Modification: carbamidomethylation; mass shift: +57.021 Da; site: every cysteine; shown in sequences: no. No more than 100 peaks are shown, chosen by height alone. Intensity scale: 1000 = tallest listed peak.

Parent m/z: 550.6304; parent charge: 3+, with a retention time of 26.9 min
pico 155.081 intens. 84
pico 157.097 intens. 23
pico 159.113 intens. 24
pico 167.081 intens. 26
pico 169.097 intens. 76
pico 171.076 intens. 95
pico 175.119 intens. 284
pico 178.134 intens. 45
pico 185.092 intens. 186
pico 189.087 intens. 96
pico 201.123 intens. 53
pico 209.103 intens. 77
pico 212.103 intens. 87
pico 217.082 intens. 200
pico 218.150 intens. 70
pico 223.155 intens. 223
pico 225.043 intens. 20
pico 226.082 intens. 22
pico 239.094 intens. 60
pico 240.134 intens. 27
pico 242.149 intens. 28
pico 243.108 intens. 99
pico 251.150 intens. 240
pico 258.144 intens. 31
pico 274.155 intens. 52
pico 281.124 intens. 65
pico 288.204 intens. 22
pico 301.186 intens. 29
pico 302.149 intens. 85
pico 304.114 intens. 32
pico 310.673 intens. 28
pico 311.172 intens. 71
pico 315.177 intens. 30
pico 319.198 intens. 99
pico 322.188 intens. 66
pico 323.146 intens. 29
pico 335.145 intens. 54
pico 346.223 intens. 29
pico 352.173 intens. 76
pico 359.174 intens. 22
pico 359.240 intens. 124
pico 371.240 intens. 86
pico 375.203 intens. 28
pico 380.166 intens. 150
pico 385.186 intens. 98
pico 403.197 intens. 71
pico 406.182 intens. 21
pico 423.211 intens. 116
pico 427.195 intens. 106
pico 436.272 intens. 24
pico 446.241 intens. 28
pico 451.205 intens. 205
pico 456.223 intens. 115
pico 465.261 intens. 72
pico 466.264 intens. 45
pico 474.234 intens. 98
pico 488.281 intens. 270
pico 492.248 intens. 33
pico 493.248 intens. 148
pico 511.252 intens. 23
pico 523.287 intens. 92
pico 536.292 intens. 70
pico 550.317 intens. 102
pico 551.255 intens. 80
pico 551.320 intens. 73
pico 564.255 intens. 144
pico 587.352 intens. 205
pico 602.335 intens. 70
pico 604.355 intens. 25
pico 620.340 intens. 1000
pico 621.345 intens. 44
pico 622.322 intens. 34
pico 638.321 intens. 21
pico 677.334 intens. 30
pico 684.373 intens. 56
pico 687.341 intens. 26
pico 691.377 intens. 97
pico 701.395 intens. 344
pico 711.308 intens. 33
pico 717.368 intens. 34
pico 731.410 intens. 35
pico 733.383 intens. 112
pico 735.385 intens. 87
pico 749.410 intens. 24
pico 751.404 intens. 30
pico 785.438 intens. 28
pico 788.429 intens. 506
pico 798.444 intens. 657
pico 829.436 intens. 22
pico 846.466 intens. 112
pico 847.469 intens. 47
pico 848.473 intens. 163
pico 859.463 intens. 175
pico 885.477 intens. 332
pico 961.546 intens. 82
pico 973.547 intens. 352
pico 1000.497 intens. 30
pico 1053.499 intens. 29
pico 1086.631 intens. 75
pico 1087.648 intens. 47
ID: [Acetyl]-AAGNAHIGKPAPGFTAK
Conf.: 99%
Calculated mass: 1648.8685 Da | Precursor mass error: +0.5 ppm | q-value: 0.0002 | Order taken from the database: A1-A2, G3-A5, G8-K9, G13-F14, A16-K17
Peak identities:
  218.150 y2
  319.198 y3
  523.287 y5
  620.340 y6
  310.673 y6^2+
  691.377 y7
  788.429 y8
  973.547 y10
  1086.631 y11
  185.092 b2
  427.195 b5
  564.255 b6
  677.334 b7
  201.123 y2-NH3
  301.186 y3-H2O
  602.335 y6-H2O
  167.081 b2-H2O
  157.097 a2
  243.108 internal AGN
  302.149 internal PGF
  322.188 internal AHI
  323.146 internal NAH
  380.166 internal GNAH
  403.197 internal PGFT
  474.234 internal PGFTA
  621.345 y6 13C

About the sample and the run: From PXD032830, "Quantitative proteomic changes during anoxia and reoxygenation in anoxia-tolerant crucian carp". Tissue lysis, acetone precipitation, reduction and alkylation, trypsin digestion, ZipTip C18 cleanup; nano-LC on a 50 cm PepMap C18 column with a Q Exactive, data-dependent top-10 HCD, label-free quantification. Sample details: organism: Carassius carassius. Proteins were digested with trypsin. The data come from Q Exactive.